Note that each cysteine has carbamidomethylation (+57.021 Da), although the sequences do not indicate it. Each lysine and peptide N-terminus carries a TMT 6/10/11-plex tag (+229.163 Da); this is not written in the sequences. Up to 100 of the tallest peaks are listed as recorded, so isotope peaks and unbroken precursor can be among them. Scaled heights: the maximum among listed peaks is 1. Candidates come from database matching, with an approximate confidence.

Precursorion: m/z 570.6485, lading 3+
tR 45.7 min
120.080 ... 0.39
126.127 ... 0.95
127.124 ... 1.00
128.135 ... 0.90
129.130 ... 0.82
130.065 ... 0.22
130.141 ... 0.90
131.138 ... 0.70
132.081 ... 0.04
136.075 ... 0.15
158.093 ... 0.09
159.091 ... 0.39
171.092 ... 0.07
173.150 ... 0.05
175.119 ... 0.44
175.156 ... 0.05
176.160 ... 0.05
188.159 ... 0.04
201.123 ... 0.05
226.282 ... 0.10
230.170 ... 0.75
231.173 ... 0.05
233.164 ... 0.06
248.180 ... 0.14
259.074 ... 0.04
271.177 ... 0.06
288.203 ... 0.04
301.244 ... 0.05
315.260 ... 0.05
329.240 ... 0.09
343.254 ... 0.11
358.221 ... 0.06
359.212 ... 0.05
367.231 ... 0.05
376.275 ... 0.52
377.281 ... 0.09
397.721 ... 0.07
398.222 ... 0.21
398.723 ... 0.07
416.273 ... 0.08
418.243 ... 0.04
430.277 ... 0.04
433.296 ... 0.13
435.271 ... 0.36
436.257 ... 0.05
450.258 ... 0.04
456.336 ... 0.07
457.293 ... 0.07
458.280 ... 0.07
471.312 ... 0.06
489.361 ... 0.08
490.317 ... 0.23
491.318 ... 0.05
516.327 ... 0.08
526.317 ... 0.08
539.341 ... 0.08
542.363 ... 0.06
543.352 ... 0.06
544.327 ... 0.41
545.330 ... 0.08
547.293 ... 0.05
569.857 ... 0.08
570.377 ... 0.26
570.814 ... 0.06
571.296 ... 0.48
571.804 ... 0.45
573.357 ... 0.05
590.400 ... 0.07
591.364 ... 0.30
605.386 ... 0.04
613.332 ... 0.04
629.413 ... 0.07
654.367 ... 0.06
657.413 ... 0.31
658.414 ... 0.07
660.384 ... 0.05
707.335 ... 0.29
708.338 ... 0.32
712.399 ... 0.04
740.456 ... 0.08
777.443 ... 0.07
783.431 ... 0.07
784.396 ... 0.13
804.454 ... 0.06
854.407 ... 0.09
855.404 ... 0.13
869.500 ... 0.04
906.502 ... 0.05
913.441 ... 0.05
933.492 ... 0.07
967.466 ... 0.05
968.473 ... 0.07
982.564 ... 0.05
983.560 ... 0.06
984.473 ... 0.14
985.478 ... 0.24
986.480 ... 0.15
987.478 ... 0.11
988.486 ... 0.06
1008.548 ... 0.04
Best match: VSQLM[+15.9949]EWTNK
Confidence: firm, 99%
Other possibilities: none
Explained intensity: 54%
Cleavages seen: 9 of 9
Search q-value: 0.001
From protein: Dolichyl-diphosphooligosaccharide--protein glycosyltransferase subunit MAGT1 (MAGT1, Q9H0U3)
Order taken from the database: none
Explained peaks: y1 = 376.28 | y2 = 490.32 | y3 = 591.36 | y4 = 777.44 | y5 = 906.50 | b1 = 329.24 | b2 = 416.27 | b3 = 544.33 | b4 = 657.41 | b5 = 804.45 | b6 = 933.49 | y3-H2O = 573.36 | b3-H2O = 526.32 | a1 = 301.24 | a3 = 516.33 | W immonium = 159.09 | cleaved tag = 230.17 | tag reporter = 126.13 | tag reporter = 127.12 | tag reporter = 128.14 | tag reporter = 129.13 | tag reporter = 130.14 | tag reporter = 131.14 | cleaved tag isotope = 231.17 | y1 isotope = 377.28 | y2 isotope = 491.32 | b3 isotope = 545.33 | b4 isotope = 658.41

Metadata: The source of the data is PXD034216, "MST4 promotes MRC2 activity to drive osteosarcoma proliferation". Biological source: Homo sapiens. Sample details: strain: SaOS-2; material: osteosarcoma cells; tmt mix: MST4 overexpression and empty vector control, three replicates each. Peptides were generated by digestion with trypsin. Instrument and fragmentation method: Orbitrap Fusion, HCD.